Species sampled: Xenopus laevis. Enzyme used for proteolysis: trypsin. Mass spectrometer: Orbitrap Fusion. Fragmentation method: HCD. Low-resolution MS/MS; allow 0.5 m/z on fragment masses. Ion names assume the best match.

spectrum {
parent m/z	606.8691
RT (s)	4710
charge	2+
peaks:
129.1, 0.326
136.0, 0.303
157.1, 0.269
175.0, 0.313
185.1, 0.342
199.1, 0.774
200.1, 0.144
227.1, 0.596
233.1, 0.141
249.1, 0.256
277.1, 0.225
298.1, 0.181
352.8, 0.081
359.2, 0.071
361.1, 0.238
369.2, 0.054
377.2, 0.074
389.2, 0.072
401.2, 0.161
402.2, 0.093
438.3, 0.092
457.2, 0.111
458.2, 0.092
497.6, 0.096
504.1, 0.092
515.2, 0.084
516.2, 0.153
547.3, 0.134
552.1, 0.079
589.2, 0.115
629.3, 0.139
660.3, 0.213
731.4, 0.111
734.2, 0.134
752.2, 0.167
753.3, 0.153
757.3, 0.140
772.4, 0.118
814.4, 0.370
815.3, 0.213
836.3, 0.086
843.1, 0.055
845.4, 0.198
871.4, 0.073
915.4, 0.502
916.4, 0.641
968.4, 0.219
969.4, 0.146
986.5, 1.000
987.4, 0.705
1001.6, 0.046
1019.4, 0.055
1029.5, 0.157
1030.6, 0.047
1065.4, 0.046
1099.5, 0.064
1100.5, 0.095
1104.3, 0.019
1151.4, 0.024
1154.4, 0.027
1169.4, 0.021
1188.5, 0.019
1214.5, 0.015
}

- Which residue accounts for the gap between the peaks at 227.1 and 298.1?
  A gap of 71.0 fits alanine (A), residue mass 71.0.

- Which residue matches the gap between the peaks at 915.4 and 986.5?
  The step is 71.1; alanine (A) has residue mass 71.0 and matches it.

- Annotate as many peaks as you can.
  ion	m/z
y9	986.5
a2	199.1
y9 iso1	987.4
b2	227.1
y8	915.4
y7	814.4
y1	175.0
y1-H2O	157.1
y7 iso1	815.3
b3	298.1
y3	401.2
y4	516.2
y6	757.3
y5	629.3
b5-H2O	438.3
y10	1099.5

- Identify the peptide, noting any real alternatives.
  - LLATGQLDLLR (prob. 99%)

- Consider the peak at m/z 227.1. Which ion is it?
  That peak, m/z 227.1, is b2: the first 2 residues (LL), charge 1+.

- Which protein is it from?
  DNA-directed RNA polymerase III subunit RPC6 (polr3f.L, A0A1L8G7I5), residues 55 to 65.

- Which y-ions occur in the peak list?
  y1, y3, y4, y5, y6, y7, y8, y9 and y10.

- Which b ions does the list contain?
  b2 and b3.